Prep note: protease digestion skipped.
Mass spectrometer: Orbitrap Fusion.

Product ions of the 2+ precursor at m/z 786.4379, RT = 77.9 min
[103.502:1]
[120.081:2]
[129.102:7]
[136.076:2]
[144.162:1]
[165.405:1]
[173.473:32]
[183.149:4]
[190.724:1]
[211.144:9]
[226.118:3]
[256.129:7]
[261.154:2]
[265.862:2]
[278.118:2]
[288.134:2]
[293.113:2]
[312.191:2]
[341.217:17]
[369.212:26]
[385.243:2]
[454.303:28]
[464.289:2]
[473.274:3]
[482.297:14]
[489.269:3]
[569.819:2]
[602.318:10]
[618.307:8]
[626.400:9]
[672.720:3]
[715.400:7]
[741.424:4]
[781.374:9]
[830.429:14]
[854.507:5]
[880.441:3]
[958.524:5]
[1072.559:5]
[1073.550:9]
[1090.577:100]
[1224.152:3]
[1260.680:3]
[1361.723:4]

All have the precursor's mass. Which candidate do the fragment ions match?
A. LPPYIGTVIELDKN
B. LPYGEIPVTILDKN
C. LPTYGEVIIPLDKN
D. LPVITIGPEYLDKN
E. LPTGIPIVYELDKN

E, LPTGIPIVYELDKN. Matched ions (b and y): 5 for A, 4 for B, 6 for C, 5 for D and 12 for E.

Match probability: 0.99
Assignments:
1090.577,y9
454.303,a5
369.212,b4
341.217,a4
482.297,b5
602.318,int. PIVYE
211.144,b2
781.374,y6
1073.550,y9-NH3
618.307,y5
715.400,int. PIVYEL
256.129,int. PTG
1072.559,y9-H2O
183.149,a2
1361.723,y12
1260.680,y11
880.441,y7
473.274,int. PIVY
489.269,y4
464.289,b5-H2O
261.154,y2
293.113,int. YE
136.076,immonium Y
312.191,b3